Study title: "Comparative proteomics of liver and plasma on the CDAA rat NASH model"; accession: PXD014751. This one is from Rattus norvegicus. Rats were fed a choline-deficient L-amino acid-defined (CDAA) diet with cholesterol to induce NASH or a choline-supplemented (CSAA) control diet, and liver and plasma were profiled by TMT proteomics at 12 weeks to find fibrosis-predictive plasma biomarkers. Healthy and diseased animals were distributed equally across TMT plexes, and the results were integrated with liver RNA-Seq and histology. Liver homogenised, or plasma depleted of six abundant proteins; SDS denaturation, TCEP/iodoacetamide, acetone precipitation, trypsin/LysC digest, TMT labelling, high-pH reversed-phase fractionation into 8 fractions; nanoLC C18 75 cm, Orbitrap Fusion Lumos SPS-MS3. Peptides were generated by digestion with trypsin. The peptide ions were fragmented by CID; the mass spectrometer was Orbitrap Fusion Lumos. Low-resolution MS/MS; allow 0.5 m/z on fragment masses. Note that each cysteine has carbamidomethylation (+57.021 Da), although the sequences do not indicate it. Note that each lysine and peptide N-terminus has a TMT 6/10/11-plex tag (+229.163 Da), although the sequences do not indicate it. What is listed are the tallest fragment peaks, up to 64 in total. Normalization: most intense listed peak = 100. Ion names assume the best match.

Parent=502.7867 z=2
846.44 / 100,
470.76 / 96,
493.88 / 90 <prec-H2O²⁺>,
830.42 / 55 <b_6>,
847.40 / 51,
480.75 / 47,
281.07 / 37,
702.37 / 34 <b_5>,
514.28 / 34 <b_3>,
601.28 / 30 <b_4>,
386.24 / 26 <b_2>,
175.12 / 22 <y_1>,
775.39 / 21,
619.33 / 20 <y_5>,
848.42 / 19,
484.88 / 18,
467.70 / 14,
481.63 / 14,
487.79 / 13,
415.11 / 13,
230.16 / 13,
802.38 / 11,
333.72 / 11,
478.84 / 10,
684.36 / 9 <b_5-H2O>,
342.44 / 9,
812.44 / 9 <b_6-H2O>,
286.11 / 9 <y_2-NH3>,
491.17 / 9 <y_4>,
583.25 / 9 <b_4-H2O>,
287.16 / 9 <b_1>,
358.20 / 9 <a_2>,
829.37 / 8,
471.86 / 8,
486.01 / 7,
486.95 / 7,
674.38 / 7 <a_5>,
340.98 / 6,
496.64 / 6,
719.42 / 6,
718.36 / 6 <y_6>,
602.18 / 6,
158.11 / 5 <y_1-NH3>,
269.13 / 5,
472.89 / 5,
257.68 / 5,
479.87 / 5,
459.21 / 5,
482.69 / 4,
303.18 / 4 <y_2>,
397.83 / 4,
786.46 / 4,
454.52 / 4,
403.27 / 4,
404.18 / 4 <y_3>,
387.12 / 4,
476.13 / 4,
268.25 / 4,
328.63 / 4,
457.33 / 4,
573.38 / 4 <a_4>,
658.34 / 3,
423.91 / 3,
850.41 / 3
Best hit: GVQSTQR (almost certain, 99%)
Molecular formula: C38[13C]4H74N13[15N]O14
Calculated monoisotopic mass: 1003.5613 Da
Explained intensity: 39%
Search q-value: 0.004
From protein: Dipeptidyl peptidase 2 (Dpp7, Q9EPB1)
Location: 127-133
Taxon: Rattus norvegicus
Neutral mass: 1003.559 Da
Specificity: one end was not made by the enzyme
Order taken from the database: none